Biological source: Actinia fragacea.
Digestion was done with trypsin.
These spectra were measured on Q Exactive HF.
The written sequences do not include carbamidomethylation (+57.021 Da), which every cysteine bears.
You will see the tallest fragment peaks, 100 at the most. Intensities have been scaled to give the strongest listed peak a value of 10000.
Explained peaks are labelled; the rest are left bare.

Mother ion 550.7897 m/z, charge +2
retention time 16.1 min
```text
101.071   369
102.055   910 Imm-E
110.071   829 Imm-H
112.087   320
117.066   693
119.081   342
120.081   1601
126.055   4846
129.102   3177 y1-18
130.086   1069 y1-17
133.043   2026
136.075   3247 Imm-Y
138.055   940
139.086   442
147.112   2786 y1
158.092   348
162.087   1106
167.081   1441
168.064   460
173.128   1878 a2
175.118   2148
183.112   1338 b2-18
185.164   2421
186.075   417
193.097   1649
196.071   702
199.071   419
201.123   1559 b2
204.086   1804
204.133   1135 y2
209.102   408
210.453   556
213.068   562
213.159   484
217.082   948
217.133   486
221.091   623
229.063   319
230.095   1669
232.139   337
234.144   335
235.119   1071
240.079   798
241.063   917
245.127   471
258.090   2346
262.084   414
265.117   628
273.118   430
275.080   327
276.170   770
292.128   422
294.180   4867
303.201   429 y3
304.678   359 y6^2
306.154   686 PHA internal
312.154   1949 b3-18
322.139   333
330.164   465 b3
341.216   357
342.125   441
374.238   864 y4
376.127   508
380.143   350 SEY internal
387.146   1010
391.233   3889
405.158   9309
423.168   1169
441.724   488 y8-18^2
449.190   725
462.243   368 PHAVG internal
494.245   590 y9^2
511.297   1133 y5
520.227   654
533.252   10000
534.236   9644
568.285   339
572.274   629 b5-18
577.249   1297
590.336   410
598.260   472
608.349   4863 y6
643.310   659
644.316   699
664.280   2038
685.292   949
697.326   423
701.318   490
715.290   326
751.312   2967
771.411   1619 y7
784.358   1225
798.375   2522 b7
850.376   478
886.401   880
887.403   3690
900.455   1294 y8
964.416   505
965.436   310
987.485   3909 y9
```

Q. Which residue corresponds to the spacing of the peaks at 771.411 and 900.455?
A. Gap 129.044: glutamate (E), residue mass 129.043.

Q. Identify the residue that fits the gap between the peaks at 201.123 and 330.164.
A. Between the peaks lies a gap of 129.041, matching glutamate (E), for which the residue mass is 129.043.

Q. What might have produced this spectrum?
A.
1. ISEYPHAVGK, 99%

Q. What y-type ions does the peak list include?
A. y1, y2, y3, y4, y5, y6, y7, y8 and y9.

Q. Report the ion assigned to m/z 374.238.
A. The m/z 374.238 peak is y4, meaning the last 4 residues (AVGK), charge 1+.

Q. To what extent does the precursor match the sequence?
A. The computed m/z is 550.7904; the error is therefore -1.2 ppm.